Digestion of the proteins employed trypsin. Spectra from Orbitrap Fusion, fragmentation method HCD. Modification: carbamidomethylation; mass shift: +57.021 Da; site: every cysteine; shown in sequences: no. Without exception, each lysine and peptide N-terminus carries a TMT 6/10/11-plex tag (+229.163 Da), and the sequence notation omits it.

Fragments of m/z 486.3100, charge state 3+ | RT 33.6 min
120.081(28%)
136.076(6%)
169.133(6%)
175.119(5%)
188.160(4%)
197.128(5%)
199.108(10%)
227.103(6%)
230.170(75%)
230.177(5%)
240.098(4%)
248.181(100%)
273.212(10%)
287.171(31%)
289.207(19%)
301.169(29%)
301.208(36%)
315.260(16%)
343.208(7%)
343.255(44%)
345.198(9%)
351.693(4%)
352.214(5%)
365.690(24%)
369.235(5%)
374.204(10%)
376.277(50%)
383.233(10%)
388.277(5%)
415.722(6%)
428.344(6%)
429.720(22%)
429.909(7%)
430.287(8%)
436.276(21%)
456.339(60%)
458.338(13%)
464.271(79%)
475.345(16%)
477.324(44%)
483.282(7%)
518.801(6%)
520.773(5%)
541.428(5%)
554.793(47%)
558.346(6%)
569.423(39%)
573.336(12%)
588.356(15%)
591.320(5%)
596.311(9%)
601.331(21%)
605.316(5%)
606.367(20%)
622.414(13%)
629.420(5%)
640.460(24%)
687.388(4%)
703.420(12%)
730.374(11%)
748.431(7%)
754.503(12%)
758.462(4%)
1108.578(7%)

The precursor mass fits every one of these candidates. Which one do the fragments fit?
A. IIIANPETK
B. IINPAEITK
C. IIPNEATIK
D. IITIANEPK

A.

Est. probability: 0.99
Annotation: 230.170: tag ion; 315.260: a1; 343.208: y4-H2O++; 343.255: b1; 352.214: y4++; 376.277: y1; 428.344: a2; 456.339: b2; 477.324: y2; 541.428: a3; 569.423: b3; 588.356: y3-H2O; 606.367: y3; 640.460: b4; 703.420: y4; 754.503: b5